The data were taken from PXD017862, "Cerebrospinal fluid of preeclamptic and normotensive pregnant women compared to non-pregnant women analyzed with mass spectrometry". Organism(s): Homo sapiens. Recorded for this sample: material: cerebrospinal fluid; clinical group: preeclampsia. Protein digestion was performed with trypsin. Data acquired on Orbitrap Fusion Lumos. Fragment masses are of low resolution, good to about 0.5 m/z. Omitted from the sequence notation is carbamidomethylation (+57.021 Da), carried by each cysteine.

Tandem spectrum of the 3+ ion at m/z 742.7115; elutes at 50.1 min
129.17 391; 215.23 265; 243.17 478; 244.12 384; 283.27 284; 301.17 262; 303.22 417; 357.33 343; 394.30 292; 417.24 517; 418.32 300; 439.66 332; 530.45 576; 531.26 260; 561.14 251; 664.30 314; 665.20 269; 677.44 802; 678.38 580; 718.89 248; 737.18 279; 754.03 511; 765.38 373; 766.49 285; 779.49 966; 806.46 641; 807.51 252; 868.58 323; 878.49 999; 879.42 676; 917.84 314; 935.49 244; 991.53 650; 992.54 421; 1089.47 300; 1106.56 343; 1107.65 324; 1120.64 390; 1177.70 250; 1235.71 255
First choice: KNSSIIGDYKQICSQLSER (90%)
Calculated monoisotopic mass: 2225.1110 Da
Precursor error: +0.7 ppm
Share of listed intensity explained: 25%
Bonds covered: 5 of 18
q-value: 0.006
Source protein: Rab GTPase-activating protein 1 (RABGAP1, Q9Y3P9)
Position in protein: 929-947
Neutral mass: 2225.113 Da
Stretches of unproven order: K1-N2, I6-K10, Q11-I12, C13-R19
Interpreted peaks: y7 at 879.42; y9 at 1120.64; y9²⁺ at 561.14; b2 at 243.17; b4 at 417.24; b5 at 530.45; b10 at 1106.56; a2 at 215.23; precursor-H2O³⁺ at 737.18; b5 M+1 at 531.26